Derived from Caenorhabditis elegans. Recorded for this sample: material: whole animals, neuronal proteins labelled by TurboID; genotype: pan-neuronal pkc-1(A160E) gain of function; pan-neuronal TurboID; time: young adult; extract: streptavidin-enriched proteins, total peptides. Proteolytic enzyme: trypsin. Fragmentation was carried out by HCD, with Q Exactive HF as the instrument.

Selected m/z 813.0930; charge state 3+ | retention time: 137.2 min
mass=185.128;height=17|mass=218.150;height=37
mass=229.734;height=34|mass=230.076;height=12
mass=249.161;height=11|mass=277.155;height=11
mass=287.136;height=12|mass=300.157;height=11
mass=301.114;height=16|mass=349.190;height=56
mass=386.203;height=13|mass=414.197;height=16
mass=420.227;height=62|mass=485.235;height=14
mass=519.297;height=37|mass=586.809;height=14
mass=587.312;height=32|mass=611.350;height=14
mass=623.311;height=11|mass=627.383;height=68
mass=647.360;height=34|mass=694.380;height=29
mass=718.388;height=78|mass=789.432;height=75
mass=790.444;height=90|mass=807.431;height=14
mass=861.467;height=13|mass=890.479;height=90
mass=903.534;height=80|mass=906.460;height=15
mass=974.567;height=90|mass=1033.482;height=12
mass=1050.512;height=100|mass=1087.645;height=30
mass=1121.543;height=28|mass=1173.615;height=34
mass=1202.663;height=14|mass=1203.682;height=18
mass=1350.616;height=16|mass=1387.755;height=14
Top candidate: KISQAVYLALDNAC[Carbamidomethyl]TAAQVAMAK
Conf.: very strong, 99%
Other candidates: none
Formula: C105H177N29O33S2 | Mass error: +2.7 ppm | From protein: Acetyl-CoA carboxylase (pod-2, H2L0M0) | Position in protein: 1315-1337 | Taxon: Caenorhabditis elegans | Order taken from the database: K1-V6, A22-K23
Matched peaks: 1050.512 = y10 | 974.567 = b9 | 790.444 = b7 | 890.479 = y9 | 903.534 = b8 | 718.388 = y7 | 789.432 = y8 | 627.383 = b6 | 420.227 = y4 | 349.190 = y3 | 218.150 = y2 | 519.297 = y5 | 647.360 = y6 | 1087.645 = b10 | 694.380 = b13^2+ | 1121.543 = y11 | 185.128 = int(LA) | 1350.616 = y13 | 301.114 = int(DNA) | 414.197 = int(ALDN) | 1387.755 = b13 | 1202.663 = b11 | 386.203 = int(SQAV) | 287.136 = int(SQA) | 1033.482 = y10-NH3 | 230.076 = int(DN) | 300.157 = int(ALD) | 249.161 = int(YL-CO) | 277.155 = int(YL)